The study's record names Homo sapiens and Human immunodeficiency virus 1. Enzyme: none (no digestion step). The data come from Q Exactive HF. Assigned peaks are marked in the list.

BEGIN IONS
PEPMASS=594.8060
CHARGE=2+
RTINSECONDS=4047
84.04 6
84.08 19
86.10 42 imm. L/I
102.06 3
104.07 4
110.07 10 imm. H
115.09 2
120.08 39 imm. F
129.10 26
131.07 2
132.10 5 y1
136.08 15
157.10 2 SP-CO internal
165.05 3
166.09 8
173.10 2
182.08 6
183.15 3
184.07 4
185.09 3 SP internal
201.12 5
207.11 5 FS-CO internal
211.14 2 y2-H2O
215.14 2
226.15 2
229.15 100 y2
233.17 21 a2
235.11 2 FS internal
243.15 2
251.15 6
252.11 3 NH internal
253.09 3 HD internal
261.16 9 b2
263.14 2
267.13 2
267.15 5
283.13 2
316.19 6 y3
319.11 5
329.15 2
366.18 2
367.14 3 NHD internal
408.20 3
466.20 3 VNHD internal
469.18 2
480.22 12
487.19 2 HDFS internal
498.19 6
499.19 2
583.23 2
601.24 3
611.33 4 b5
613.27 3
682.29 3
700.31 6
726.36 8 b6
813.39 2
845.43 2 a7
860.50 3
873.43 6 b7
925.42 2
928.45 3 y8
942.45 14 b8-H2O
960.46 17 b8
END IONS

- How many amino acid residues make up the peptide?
  Number of residues: 10.

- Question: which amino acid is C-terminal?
  L/I, that is, leucine or isoleucine.

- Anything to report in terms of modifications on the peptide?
  The answer is no.

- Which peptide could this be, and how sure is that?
  FLVNHDFSPL (confident)

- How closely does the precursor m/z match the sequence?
  The mass error is -0.1 ppm, as the calculated m/z is 594.8060.

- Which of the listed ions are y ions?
  y1, y2, y3 and y8.

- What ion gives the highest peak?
  The annotation at m/z 229.15 is y2, which stands for the last 2 residues (PL), charge 1+.

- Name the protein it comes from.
  ER lumen protein-retaining receptor 2 (KDELR2, P33947, Homo sapiens), residues 107 to 116.